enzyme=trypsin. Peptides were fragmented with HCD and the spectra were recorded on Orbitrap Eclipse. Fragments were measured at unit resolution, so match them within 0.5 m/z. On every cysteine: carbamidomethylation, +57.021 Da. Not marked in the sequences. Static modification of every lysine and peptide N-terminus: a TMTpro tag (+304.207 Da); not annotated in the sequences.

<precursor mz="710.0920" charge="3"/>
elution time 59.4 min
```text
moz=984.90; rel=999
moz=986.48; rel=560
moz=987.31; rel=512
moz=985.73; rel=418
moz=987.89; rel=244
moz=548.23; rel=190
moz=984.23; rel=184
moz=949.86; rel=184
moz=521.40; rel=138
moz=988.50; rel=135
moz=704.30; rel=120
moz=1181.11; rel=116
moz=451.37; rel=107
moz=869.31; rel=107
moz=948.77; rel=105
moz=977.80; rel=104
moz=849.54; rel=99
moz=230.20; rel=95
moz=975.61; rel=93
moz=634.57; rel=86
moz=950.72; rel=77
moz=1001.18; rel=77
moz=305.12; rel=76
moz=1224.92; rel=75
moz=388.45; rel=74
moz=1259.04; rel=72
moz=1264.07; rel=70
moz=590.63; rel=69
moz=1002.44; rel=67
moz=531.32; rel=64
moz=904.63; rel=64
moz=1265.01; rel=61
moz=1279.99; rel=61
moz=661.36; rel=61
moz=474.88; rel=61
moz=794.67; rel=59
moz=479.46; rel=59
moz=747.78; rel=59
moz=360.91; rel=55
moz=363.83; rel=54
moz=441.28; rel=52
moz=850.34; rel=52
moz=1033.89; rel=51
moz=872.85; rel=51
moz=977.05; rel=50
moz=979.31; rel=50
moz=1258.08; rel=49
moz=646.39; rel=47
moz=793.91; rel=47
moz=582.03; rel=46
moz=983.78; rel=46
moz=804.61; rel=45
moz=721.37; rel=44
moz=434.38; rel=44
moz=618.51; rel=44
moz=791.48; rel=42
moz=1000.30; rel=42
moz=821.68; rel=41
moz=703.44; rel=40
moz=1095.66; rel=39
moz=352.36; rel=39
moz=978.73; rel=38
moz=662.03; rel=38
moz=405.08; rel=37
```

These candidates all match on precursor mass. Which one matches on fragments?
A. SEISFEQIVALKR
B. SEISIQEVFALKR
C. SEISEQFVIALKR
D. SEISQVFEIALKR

It is D, SEISQVFEIALKR.

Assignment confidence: 0.99
Annotation: b2 = 521.40; y2-NH3 = 590.63; b3 = 634.57; y11^2 = 804.61; b5 = 849.54; y12^2 = 869.31; b6 = 948.77; b12^2 = 977.80; y6 = 1033.89; b7 = 1095.66; y7 = 1181.11; b8 = 1224.92; y8 = 1279.99